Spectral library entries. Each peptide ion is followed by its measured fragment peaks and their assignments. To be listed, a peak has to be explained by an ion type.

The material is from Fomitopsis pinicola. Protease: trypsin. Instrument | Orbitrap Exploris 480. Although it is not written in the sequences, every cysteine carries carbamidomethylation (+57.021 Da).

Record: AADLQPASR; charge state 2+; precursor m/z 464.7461
> 143.081 32 <b2>;
> 158.093 21 <y1-17>;
> 175.119 100 <y1>;
> 258.107 56 <b3>;
> 430.243 95 <y4>;
> 558.302 33 <y5>;
> 786.405 35 <y7>
Probability correct: 99%

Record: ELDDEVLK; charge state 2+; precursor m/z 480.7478
> 129.102 78 <y1-18>;
> 130.086 68 <y1-17>;
> 147.113 100 <y1>;
> 215.139 39 <a2>;
> 225.123 19 <b2-18>;
> 260.197 34 <y2>;
> 340.154 8 <b3-18>;
> 359.266 10 <y3>;
> 360.104 31 <DDE internal>;
> 455.179 16 <b4-18>;
> 470.297 13 <y4-18>;
> 471.281 29 <y4-17>;
> 488.307 9 <y4>;
> 603.337 17 <y5>;
> 718.362 49 <y6>
Probability correct: 99%

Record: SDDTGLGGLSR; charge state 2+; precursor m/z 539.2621
> 203.066 55 <b2>;
> 432.249 34 <y4>;
> 489.279 100 <y5>;
> 659.384 92 <y7>;
> 760.436 54 <y8>;
> 875.445 44 <y9>
Probability correct: 99%

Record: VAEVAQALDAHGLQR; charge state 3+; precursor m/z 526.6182
> 143.118 96 <a2>;
> 171.113 100 <b2>;
> 175.119 22 <y1>;
> 183.076 12 <AE-18 internal>;
> 200.102 39 <AQ internal>;
> 201.086 34 <AE internal>;
> 201.123 18 <EV-28 internal>;
> 229.119 22 <EV internal>;
> 271.141 20 <AQA internal>;
> 282.142 12 <b3-18>;
> 299.169 8 <VAQ internal>;
> 300.155 52 <b3>;
> 341.193 10 <y6(2+)>;
> 398.707 17 <y7(2+)>;
> 455.247 9 <y8(2+)>;
> 473.285 35 <y4>;
> 490.767 29 <y9(2+)>;
> 545.788 16 <y10-18(2+)>;
> 546.287 31 <y10-17(2+)>;
> 554.794 11 <y10(2+)>;
> 572.797 11 <b12-18(2+)>;
> 590.317 32 <y11(2+)>;
> 610.339 28 <y5>;
> 639.858 13 <y12(2+)>;
> 681.380 50 <y6>;
> 704.363 12 <y13(2+)>;
> 796.399 47 <y7>;
> 909.487 54 <y8>;
> 980.523 60 <y9>;
> 1091.573 11 <y10-17>;
> 1108.576 11 <y10>;
> 1179.609 11 <y11>
Probability correct: 99%